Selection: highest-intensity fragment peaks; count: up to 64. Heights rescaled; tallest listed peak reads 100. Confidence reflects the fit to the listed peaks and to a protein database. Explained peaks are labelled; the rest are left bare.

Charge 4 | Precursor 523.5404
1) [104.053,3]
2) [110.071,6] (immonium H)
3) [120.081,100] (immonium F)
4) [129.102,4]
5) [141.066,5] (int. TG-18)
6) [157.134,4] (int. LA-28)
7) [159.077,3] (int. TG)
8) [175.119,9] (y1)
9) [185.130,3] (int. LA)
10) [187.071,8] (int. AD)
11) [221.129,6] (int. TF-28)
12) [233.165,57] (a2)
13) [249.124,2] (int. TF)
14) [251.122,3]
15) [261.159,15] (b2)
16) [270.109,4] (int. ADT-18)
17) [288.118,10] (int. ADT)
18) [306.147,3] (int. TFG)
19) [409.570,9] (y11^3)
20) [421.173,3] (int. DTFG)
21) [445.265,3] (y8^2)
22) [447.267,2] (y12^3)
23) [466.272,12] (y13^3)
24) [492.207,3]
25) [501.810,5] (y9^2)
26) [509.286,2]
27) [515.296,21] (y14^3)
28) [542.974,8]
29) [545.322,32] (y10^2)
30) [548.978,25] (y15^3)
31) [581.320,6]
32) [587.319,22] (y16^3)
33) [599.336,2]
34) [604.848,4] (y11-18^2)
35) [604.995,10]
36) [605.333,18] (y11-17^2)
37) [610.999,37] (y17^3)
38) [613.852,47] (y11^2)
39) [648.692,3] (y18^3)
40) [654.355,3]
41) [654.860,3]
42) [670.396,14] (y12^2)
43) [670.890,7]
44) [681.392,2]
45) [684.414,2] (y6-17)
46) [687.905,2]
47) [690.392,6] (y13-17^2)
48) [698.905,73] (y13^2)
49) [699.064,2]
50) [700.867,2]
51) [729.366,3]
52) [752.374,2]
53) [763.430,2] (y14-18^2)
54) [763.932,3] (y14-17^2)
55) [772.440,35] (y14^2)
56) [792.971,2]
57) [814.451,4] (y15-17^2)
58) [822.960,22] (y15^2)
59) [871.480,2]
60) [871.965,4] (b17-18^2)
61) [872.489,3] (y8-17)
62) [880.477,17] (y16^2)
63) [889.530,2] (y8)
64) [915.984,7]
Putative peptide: FLADTFGLHSLSTGSLLRR - confident, 99%
Mass error: +2.5 ppm
Explained intensity: 89%
Bonds covered: 12 of 18
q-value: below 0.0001
Neutral mass: 2090.132 Da
Order not fixed by the main ion series: S12-R18

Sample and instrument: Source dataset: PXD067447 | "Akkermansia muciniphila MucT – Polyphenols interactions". The specimen is from Akkermansia muciniphila ATCC BAA-835. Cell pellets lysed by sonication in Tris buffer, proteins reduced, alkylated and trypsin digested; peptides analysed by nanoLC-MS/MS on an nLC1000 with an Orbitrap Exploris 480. Enzymatic digestion was performed using trypsin. Peptides were fragmented with HCD and the spectra were recorded on Orbitrap Exploris 480.